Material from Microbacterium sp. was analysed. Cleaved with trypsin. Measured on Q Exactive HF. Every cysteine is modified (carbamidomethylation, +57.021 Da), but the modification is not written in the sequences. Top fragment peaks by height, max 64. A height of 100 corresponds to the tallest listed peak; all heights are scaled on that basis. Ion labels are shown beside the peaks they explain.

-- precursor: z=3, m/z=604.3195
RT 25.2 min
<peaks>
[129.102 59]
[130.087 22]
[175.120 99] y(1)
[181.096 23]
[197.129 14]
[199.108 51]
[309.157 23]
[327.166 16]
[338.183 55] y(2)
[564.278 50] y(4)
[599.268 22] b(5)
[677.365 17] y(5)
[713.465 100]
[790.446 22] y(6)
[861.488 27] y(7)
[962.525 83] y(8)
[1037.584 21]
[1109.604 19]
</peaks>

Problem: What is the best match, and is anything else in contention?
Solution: RAM(ox)HSHITALLPEYR 0.99

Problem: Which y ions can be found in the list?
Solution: y1, y2, y4, y5, y6, y7 and y8.

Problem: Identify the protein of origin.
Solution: N-acetyltransferase domain-containing protein (MLI01_30640, A0A4Y4BBH0, Microbacterium maritypicum), residues 90 to 104; it is shared, with other genes numbering 2.

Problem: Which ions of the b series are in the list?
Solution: b5.